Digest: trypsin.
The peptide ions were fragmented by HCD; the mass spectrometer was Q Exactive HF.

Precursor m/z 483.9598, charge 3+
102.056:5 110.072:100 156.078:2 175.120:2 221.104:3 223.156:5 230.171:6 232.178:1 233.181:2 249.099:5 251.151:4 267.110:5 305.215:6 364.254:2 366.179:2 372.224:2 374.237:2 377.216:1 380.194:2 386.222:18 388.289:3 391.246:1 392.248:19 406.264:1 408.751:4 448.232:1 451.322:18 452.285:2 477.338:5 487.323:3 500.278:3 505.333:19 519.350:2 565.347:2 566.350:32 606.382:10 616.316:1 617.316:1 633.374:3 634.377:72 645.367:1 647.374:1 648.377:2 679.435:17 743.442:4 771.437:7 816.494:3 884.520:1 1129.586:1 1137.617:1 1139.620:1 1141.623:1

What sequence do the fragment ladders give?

The precursor at m/z 483.9598 with charge 3+ has a neutral mass of 1448.858 Da.

y fragments, read from the C-terminus, starting with one water and one proton (19.018):
y1 451.322: +432.304 = K(+304.21)
y2 566.350: +115.028 = D
y3 679.435: +113.085 = L/I
y4 816.494: +137.059 = H
Last y ion to whole peptide (MH+): 633.37 = a stretch of undetermined residues

b fragments, read from the N-terminus, starting with one proton (1.007):
b1 392.248: +391.241 = S with the terminal +304.21
b2 505.333: +113.085 = L/I
b3 634.377: +129.044 = E
b4 771.437: +137.060 = H
b5 884.520: +113.083 = L/I
Subtract the last b ion from the whole peptide (MH+, less water): 547.33 = a gap that may be D + K(+304.21) (this step gives no order)

The peptide matched here is (tmtpro)-SIEHLDK(tmtpro); its mass is calculated as 1448.848 Da. Caveat: nothing in these steps tells L from I.

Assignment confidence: 0.99
Labelled peaks:
m/z 451.322: y1
m/z 566.350: y2
m/z 679.435: y3
m/z 816.494: y4
m/z 408.751: y4++
m/z 392.248: b1
m/z 505.333: b2
m/z 634.377: b3
m/z 771.437: b4
m/z 386.222: b4++
m/z 884.520: b5
m/z 500.278: b6++
m/z 487.323: b2-H2O
m/z 377.216: b4-H2O++
m/z 364.254: a1
m/z 477.338: a2
m/z 606.382: a3
m/z 743.442: a4
m/z 223.156: internal HL-CO
m/z 249.099: internal EH-H2O
m/z 251.151: internal HL
m/z 267.110: internal EH
m/z 366.179: internal HLD
m/z 380.194: internal IEH
m/z 102.056: immonium E
m/z 110.072: immonium H
m/z 305.215: cleaved tag